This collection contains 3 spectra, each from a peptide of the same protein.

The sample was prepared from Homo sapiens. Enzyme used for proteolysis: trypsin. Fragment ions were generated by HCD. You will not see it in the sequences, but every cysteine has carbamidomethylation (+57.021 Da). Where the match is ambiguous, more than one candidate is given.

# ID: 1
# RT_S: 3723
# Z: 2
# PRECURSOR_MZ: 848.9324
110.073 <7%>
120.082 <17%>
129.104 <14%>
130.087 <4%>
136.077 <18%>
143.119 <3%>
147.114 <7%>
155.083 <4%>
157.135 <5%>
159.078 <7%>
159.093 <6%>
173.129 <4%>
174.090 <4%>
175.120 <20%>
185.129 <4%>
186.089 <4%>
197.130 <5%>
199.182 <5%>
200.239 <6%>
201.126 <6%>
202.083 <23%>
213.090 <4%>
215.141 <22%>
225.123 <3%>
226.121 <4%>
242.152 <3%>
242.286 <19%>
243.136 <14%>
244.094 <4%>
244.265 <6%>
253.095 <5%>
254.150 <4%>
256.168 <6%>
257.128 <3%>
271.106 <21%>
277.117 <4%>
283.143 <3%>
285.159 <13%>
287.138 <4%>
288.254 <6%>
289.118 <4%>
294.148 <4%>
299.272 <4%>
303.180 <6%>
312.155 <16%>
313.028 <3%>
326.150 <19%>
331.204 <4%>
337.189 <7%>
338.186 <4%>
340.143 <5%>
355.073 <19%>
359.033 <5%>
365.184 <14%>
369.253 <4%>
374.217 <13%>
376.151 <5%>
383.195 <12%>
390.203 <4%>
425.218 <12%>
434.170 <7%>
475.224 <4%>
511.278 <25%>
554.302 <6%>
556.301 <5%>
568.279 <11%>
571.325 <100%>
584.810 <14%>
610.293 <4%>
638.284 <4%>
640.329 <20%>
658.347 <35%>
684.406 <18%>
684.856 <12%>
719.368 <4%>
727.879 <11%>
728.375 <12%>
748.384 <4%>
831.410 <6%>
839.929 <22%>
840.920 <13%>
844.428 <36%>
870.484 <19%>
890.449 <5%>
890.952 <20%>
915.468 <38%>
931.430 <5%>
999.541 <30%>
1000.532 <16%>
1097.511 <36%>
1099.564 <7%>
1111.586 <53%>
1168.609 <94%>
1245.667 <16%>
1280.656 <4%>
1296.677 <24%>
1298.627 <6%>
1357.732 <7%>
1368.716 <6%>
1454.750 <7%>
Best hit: ELSAQGPVAWFHAQR, probability 99%
Interpreted peaks: imm(H) = 110.073 | imm(F) = 120.082 | GP internal = 155.083 | SA internal = 159.078 | imm(W) = 159.093 | LS-CO internal = 173.129 | y1 = 175.120 | QG internal = 186.089 | PV internal = 197.130 | LS internal = 201.126 | a2 = 215.141 | b2-H2O = 225.123 | b2 = 243.136 | GPV internal = 254.150 | AQG internal = 257.128 | QGP internal = 283.143 | SAQ internal = 287.138 | y2 = 303.180 | b3-H2O = 312.155 | y3 = 374.217 | b4-H2O = 383.195 | y4 = 511.278 | y9++ = 556.301 | b6-H2O = 568.279 | y10++ = 584.810 | y11-NH3++ = 640.329 | y5 = 658.347 | y13-NH3++ = 719.368 | y13++ = 727.879 | y13++ M+1 = 728.375 | parent-H2O++ = 839.929 | y6 = 844.428 | y7 = 915.468 | y9 = 1111.586 | y10 = 1168.609 | y11 = 1296.677 | y13 = 1454.750

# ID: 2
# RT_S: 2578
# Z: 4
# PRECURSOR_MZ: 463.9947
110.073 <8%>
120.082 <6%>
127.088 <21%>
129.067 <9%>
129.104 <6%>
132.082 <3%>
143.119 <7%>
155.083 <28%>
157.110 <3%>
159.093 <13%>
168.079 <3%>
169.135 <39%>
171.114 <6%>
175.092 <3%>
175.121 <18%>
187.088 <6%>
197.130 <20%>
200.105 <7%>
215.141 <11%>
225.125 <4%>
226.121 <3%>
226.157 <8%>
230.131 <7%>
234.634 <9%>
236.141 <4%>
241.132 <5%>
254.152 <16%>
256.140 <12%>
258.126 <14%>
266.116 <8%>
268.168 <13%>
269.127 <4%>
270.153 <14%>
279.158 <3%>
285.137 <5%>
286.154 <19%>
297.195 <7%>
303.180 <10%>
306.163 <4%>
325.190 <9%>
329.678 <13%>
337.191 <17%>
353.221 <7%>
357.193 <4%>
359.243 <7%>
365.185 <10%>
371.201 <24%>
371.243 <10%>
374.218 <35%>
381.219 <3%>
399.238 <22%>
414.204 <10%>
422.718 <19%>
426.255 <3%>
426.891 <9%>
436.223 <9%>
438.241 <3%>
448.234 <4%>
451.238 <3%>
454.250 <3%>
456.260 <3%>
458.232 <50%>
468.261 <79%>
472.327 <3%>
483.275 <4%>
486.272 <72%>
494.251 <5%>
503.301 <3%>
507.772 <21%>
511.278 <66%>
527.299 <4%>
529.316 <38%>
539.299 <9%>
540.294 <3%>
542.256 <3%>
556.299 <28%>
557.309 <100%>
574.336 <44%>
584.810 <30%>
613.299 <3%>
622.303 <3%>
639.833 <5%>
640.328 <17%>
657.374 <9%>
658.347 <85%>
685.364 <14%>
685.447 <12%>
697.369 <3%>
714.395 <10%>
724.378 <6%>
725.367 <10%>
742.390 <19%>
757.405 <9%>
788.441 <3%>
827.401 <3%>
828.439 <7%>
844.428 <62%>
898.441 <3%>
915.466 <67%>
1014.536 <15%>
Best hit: RELSAQGPVAWFHAQR, probability 99%
Interpreted peaks: imm(H) = 110.073 | imm(F) = 120.082 | GP-CO internal = 127.088 | VA-CO internal = 143.119 | GP internal = 155.083 | y1-H2O = 157.110 | imm(W) = 159.093 | PV-CO internal = 169.135 | VA internal = 171.114 | y1 = 175.121 | PV internal = 197.130 | AQ internal = 200.105 | AW-CO internal = 230.131 | b4-H2O++ = 234.634 | GPV internal = 254.152 | y4++ = 256.140 | AW internal = 258.126 | PVA internal = 268.168 | b2-NH3 = 269.127 | b5-H2O++ = 270.153 | b5++ = 279.158 | FH internal = 285.137 | b2 = 286.154 | y2 = 303.180 | GPVA internal = 325.190 | y5++ = 329.678 | y3-NH3 = 357.193 | y9+++ = 371.201 | a3 = 371.243 | y3 = 374.218 | b3 = 399.238 | y6-NH3++ = 414.204 | y6++ = 422.718 | PVAW internal = 454.250 | y7++ = 458.232 | b4-H2O = 468.261 | b4 = 486.272 | y4-NH3 = 494.251 | y8++ = 507.772 | y4 = 511.278 | a5 = 529.316 | b5-H2O = 539.299 | AWFH internal = 542.256 | y9++ = 556.299 | b5 = 557.309 | y10++ = 584.810 | y11-NH3++ = 640.328 | a6 = 657.374 | y5 = 658.347 | b6 = 685.364 | a7 = 714.395 | b7-H2O = 724.378 | b7-NH3 = 725.367 | b7 = 742.390 | y6-NH3 = 827.401 | y6 = 844.428 | y7-NH3 = 898.441 | y7 = 915.466 | y8 = 1014.536

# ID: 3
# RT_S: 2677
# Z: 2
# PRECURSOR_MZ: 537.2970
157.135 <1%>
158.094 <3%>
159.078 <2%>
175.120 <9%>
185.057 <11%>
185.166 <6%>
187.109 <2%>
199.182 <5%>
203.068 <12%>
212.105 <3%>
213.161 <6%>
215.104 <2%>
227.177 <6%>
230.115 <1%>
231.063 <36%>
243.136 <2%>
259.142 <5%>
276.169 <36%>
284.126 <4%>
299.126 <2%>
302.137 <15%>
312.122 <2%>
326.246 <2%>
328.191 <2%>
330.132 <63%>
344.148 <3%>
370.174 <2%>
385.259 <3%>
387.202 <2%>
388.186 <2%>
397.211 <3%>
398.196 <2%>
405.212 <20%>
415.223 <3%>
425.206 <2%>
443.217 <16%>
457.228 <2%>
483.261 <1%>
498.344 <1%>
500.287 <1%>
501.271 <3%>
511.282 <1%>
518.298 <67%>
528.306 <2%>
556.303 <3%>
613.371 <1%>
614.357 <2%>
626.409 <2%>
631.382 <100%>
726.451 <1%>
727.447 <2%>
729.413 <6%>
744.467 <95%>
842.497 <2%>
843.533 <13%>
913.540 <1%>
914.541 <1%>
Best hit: DDVLLLETR, probability 99%
Interpreted peaks: y1-NH3 = 158.094 | y1 = 175.120 | VL-CO internal = 185.166 | DV-CO internal = 187.109 | LL-CO internal = 199.182 | a2 = 203.068 | VL internal = 213.161 | DV internal = 215.104 | LL internal = 227.177 | b2 = 231.063 | LE internal = 243.136 | y2-NH3 = 259.142 | y2 = 276.169 | a3 = 302.137 | b3-H2O = 312.122 | VLL internal = 326.246 | DVL internal = 328.191 | b3 = 330.132 | y3-H2O = 387.202 | y3-NH3 = 388.186 | y3 = 405.212 | a4 = 415.223 | b4-H2O = 425.206 | b4 = 443.217 | y4-H2O = 500.287 | y4-NH3 = 501.271 | y4 = 518.298 | a5 = 528.306 | b5 = 556.303 | y5-H2O = 613.371 | y5-NH3 = 614.357 | y5 = 631.382 | y6-H2O = 726.451 | y6-NH3 = 727.447 | y6 = 744.467 | y7 = 843.533

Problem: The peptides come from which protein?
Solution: Interleukin-17 receptor C (IL17RC, Q8NAC3).

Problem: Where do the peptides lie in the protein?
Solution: DDVLLLETR (464-472), RELSAQGPVAWFHAQR (623-638), ELSAQGPVAWFHAQR (624-638).

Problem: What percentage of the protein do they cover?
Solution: Of the 791 residues in the protein, the peptides cover 25, or 3%.